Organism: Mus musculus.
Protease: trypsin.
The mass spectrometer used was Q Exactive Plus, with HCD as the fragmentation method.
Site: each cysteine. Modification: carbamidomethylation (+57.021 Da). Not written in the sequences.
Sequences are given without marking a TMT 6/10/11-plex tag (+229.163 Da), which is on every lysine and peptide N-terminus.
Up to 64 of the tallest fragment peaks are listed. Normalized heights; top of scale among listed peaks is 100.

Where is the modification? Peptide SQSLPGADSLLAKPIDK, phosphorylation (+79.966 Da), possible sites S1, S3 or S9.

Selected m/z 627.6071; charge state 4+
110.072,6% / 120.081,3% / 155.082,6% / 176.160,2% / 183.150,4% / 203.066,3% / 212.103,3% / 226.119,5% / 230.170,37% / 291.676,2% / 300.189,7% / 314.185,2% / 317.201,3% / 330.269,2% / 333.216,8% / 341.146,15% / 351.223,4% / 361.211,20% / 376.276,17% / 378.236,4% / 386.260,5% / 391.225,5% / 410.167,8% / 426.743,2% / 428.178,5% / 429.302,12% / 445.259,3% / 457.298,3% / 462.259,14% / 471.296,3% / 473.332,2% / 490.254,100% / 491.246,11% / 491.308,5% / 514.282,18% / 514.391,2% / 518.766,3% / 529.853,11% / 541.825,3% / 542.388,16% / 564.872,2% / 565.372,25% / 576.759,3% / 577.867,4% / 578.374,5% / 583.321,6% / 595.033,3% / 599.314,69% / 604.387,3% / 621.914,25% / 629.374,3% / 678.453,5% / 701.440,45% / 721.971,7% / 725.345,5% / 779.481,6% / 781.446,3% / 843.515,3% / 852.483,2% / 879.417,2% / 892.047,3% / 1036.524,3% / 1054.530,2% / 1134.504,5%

Supporting ion data: b1 at 317.201 and b2 at 445.259. Fit: S3, not S1. y9^2 at 721.971, b4 at 725.345 and y10^2 at 779.481 can be explained by S3 but not by S9. The modification is on S3: SQS[Phospho]LPGADSLLAKPIDK.

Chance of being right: 99%
Assigned peaks: 376.276 -> y1 | 491.308 -> y2 | 604.387 -> y3 | 701.440 -> y4 | 351.223 -> y4^2 | 529.853 -> y5^2 | 565.372 -> y6^2 | 621.914 -> y7^2 | 678.453 -> y8^2 | 721.971 -> y9^2 | 779.481 -> y10^2 | 843.515 -> y12^2 | 892.047 -> y13^2 | 595.033 -> y13^3 | 317.201 -> b1 | 445.259 -> b2 | 725.345 -> b4 | 879.417 -> b6 | 514.282 -> b3-98 | 781.446 -> b6-98 | 852.483 -> b7-98 | 1054.530 -> b9-98 | 1134.504 -> b9-18 | 226.119 -> PGA internal | 341.146 -> PGAD internal | 428.178 -> PGADS internal | 542.388 -> LAK internal | 230.170 -> cleaved tag